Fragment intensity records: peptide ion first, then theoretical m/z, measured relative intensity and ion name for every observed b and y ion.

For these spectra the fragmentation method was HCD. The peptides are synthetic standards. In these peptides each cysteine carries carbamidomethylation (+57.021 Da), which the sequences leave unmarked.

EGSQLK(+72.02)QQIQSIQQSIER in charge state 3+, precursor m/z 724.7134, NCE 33
175.119, 29 <y1>
187.071, 3 <b2>
274.103, 2 <b3>
304.162, 13 <y2>
358.185, 5 <b6(2+)>
380.701, 5 <y6(2+)>
402.162, 9 <b4>
417.246, 12 <y3>
422.214, 6 <b7(2+)>
486.243, 5 <b8(2+)>
504.278, 35 <y4>
515.246, 14 <b5>
632.336, 43 <y5>
650.331, 3 <b11(2+)>
715.362, 27 <b6>
760.395, 93 <y6>
843.421, 13 <b7>
873.479, 33 <y7>
960.511, 100 <y8>
971.479, 25 <b8>
1084.563, 11 <b9>
1088.569, 74 <y9>
1201.654, 21 <y10>
1329.712, 6 <y11>

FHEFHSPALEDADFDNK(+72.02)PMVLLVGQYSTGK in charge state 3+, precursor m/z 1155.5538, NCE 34
147.113, 34 <y1>
204.134, 17 <y2>
285.135, 34 <b2>
305.182, 33 <y3>
392.214, 29 <y4>
414.177, 33 <b3>
555.277, 27 <y5>
740.357, 100 <y7>
785.337, 57 <b6>
839.426, 36 <y8>
952.510, 40 <y9>
953.426, 23 <b8>
1065.594, 41 <y10>
1392.755, 71 <y13>

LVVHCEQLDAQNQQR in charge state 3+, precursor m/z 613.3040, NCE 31
175.119, 47 <y1>
213.160, 49 <b2>
273.143, 3 <y4(2+)>
303.178, 18 <y2>
312.228, 3 <b3>
337.172, 5 <y5(2+)>
369.684, 10 <b6(2+)>
372.691, 4 <y6(2+)>
431.236, 33 <y3>
433.713, 31 <b7(2+)>
449.287, 8 <b4>
486.746, 3 <y8(2+)>
545.279, 100 <y4>
547.769, 18 <b9(2+)>
583.287, 5 <b10(2+)>
609.318, 15 <b5>
673.338, 64 <y5>
695.312, 2 <y11(2+)>
738.360, 27 <b6>
744.375, 67 <y6>
763.842, 3 <y12(2+)>
813.376, 2 <y13(2+)>
859.402, 78 <y7>
862.910, 3 <y14(2+)>
866.419, 76 <b7>
972.486, 15 <y8>
979.503, 18 <b8>
1094.530, 20 <b9>
1165.567, 2 <b10>
1293.626, 1 <b11>
1389.618, 3 <y11>
1407.669, 1 <b12>

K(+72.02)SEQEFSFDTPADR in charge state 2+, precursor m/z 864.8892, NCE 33
175.119, 49 <y1>
288.155, 40 <b2>
290.146, 6 <y2>
361.183, 4 <y3>
417.198, 31 <b3>
458.236, 72 <y4>
528.238, 3 <b8(2+)>
545.257, 9 <b4>
559.283, 100 <y5>
674.299, 34 <b5>
674.310, 34 <y6>
821.368, 29 <b6>
821.379, 29 <y7>
908.400, 70 <b7>
908.411, 70 <y8>
1055.468, 75 <b8>
1055.479, 75 <y9>
1184.522, 42 <y10>
1312.580, 22 <y11>
1441.623, 26 <y12>
1528.655, 22 <y13>

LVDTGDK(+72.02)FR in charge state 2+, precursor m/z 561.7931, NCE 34
175.119, 9 <y1>
213.160, 13 <b2>
322.187, 3 <y2>
328.187, 4 <b3>
398.203, 1 <y6(2+)>
429.234, 1 <b4>
522.303, 17 <y3>
637.330, 5 <y4>
694.352, 20 <y5>
795.400, 34 <y6>
910.427, 100 <y7>
1009.495, 13 <y8>

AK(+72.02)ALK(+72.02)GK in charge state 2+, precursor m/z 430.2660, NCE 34
147.113, 10 <y1>
204.134, 30 <y2>
272.160, 30 <b2>
343.198, 13 <b3>
394.747, 9 <y6(2+)>
404.250, 65 <y3>
517.334, 31 <y4>
588.372, 100 <y5>
788.488, 7 <y6>

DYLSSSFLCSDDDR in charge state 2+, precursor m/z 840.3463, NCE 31
175.119, 98 <y1>
279.098, 100 <b2>
290.146, 22 <y2>
392.182, 26 <b3>
405.173, 16 <y3>
520.200, 5 <y4>
607.232, 23 <y5>
644.759, 4 <y11(2+)>
701.301, 8 <y12(2+)>
767.262, 42 <y6>
800.346, 1 <b7>
880.346, 20 <y7>
1027.415, 36 <y8>
1114.447, 39 <y9>
1201.479, 44 <y10>
1288.511, 71 <y11>
1390.547, 2 <b12>

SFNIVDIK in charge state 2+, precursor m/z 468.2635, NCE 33
147.113, 59 <y1>
235.108, 51 <b2>
260.197, 99 <y2>
349.151, 22 <b3>
375.224, 49 <y3>
462.235, 3 <b4>
474.292, 64 <y4>
587.376, 33 <y5>
701.419, 100 <y6>
848.488, 3 <y7>

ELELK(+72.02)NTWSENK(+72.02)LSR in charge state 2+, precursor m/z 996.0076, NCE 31
175.119, 42 <y1>
243.134, 67 <b2>
262.151, 45 <y2>
372.177, 85 <b3>
375.235, 29 <y3>
485.261, 16 <b4>
575.351, 16 <y4>
596.801, 2 <y9(2+)>
685.377, 15 <b5>
689.394, 25 <y5>
753.881, 3 <y11(2+)>
799.420, 2 <b6>
810.423, 1 <y12(2+)>
818.437, 22 <y6>
900.467, 3 <b7>
905.469, 91 <y7>
931.486, 2 <y14(2+)>
1091.548, 72 <y8>
1192.596, 34 <y9>
1306.639, 100 <y10>
1416.664, 2 <b11>
1506.755, 43 <y11>
1616.780, 1 <b12>
1619.839, 6 <y12>
1748.881, 2 <y13>

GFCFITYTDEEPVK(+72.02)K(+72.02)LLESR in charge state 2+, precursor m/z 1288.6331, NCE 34
175.119, 14 <y1>
205.097, 14 <b2>
262.151, 45 <y2>
365.128, 31 <b3>
391.194, 19 <y3>
504.278, 23 <y4>
512.196, 4 <b4>
617.362, 29 <y5>
817.478, 24 <y6>
1017.594, 24 <y7>
1116.662, 4 <y8>
1213.715, 100 <y9>
1342.758, 30 <y10>
1471.800, 37 <y11>
1586.827, 32 <y12>
1687.875, 52 <y13>
1850.938, 25 <y14>
1951.986, 31 <y15>

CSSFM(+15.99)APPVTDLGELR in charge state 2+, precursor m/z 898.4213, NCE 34
175.119, 21 <y1>
288.203, 13 <y2>
474.267, 4 <y4>
500.277, 6 <y9(2+)>
548.803, 18 <y10(2+)>
587.351, 22 <y5>
702.378, 4 <y6>
803.426, 11 <y7>
999.547, 22 <y9>
1096.600, 100 <y10>
1167.637, 29 <y11>
1314.672, 6 <y12>

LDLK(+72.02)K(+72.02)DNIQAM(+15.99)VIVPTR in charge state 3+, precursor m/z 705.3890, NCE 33
175.119, 100 <y1>
229.118, 48 <b2>
342.202, 6 <b3>
373.219, 41 <y3>
429.234, 9 <b6(2+)>
472.288, 38 <y4>
542.318, 12 <b4>
542.798, 12 <b8(2+)>
585.372, 53 <y5>
642.346, 17 <b10(2+)>
684.440, 40 <y6>
786.924, 33 <y13(2+)>
831.476, 15 <y7>
857.461, 26 <b6>
886.982, 10 <y14(2+)>
902.513, 28 <y8>
971.504, 14 <b7>
1030.571, 9 <y9>
1084.589, 12 <b8>
1572.841, 7 <y13>

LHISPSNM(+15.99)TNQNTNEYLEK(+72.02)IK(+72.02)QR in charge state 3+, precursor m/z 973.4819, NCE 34
175.119, 70 <y1>
251.150, 97 <b2>
252.150, 19 <y3(2+)>
303.178, 43 <y2>
364.234, 64 <b3>
451.266, 30 <b4>
503.294, 85 <y3>
616.378, 64 <y4>
816.494, 66 <y5>
945.536, 100 <y6>
1058.620, 89 <y7>
1221.684, 56 <y8>
1350.726, 29 <y9>
1464.769, 24 <y10>

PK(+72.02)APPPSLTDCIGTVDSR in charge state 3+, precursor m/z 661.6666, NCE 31
175.119, 43 <y1>
233.637, 2 <b4(2+)>
262.151, 64 <y2>
282.163, 18 <b5(2+)>
298.176, 18 <b2>
330.689, 3 <b6(2+)>
369.213, 26 <b3>
374.203, 16 <y7(2+)>
374.205, 16 <b7(2+)>
377.178, 11 <y3>
430.747, 2 <b8(2+)>
454.219, 1 <y8(2+)>
466.266, 21 <b4>
476.246, 8 <y4>
481.271, 25 <b9(2+)>
538.785, 10 <b10(2+)>
563.319, 10 <b5>
577.294, 8 <y5>
634.315, 100 <y6>
660.372, 7 <b6>
710.840, 2 <y13(2+)>
747.400, 48 <y7>
747.404, 48 <b7>
807.893, 8 <y15(2+)>
860.488, 17 <b8>
904.940, 9 <b17(2+)>
961.535, 1 <b9>
1076.562, 4 <b10>
1349.677, 1 <b12>
1406.698, 1 <b13>